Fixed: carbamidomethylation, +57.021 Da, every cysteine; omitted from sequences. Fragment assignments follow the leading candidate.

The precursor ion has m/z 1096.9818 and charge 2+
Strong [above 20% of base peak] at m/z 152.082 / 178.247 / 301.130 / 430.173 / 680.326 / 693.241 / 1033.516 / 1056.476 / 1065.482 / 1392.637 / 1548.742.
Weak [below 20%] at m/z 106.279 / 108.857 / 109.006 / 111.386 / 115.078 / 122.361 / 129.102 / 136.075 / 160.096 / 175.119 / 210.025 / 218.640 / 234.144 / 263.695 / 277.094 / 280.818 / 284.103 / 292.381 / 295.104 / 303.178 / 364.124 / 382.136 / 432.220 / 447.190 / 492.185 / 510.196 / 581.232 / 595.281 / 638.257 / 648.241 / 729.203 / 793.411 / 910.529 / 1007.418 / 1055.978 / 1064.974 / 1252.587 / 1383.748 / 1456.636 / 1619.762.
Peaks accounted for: a1 (152.082) | y12-CH4SO (1392.637) | y15-CH4SO (1619.762) | b4 (510.196) | b4-H2O (492.185) | y12 (1456.636) | b2-H2O (277.094) | b2 (295.104) | b5 (581.232) | y10 (1252.587) | y2 (303.178) | b6 (638.257) | b3 (382.136) | y4 (595.281) | b3-H2O (364.124) | y1 (175.119) | y3 (432.220) | imm. Y (136.075)
Suggested sequence: (ac)-HDSQAGVGM(ox)GQELTEYEQR, fairly high
Modifications: acetylation on the N-terminus and oxidation on M9 | Mass error: +2.3 ppm | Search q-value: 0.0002 | Precursor neutral mass: 2191.949 Da

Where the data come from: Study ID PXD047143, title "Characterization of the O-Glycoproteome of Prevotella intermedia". This sample is of Prevotella intermedia ATCC 25611 = DSM 20706 origin. Cells lysed and fractionated; SDS-PAGE into 12 gel segments, in-gel trypsin digestion; Dionex UHPLC with Orbitrap Fusion Lumos, FAIMS, HCD/CID/ETD/EThcD. Cleaved with trypsin. Recorded on Orbitrap Fusion Lumos.